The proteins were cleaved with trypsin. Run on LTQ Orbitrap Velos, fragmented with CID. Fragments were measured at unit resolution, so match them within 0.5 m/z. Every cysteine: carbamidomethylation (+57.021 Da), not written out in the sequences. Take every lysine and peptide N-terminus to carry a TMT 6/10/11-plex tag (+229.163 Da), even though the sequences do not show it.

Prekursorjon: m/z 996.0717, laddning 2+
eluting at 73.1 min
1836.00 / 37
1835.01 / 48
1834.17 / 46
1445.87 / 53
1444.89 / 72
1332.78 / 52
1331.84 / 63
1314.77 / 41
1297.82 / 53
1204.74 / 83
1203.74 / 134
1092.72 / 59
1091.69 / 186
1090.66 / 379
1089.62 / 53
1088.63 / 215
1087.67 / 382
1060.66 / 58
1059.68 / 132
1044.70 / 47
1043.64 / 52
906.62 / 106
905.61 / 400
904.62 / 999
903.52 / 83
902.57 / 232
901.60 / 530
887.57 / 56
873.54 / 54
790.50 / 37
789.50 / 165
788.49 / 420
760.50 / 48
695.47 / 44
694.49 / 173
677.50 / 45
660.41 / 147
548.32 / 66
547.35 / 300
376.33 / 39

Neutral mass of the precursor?
1990.129 Da, which is the difference m/z − 1.00728 multiplied by 2.

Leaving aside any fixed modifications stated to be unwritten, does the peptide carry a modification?
No modification to report.

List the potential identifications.
  STELQLWPIFGNK: almost certain

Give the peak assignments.
| m/z | ion |
|---|---|
| 904.62 | y6 |
| 901.60 | b6 |
| 788.49 | b5 |
| 905.61 | y6+i |
| 1087.67 | b7 |
| 1090.66 | y7 |
| 547.35 | y3 or b3 |
| 902.57 | b6+i |
| 1088.63 | b7+i |
| 1091.69 | y7+i |
| 694.49 | y4 |
| 660.41 | b4 |
| 1203.74 | y8 |
| 1059.68 | a7 |
| 1204.74 | y8+i |
| 1331.84 | y9 |
| 887.57 | y6-NH3 |
| 873.54 | a6 |
| 1297.82 | b9 |
| 1332.78 | y9+i |
| 760.50 | a5 |
| 677.50 | y4-NH3 |
| 695.47 | y4+i |
| 1314.77 | y9-NH3 |
| 376.33 | y1 |

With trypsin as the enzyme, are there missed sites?
No site was missed.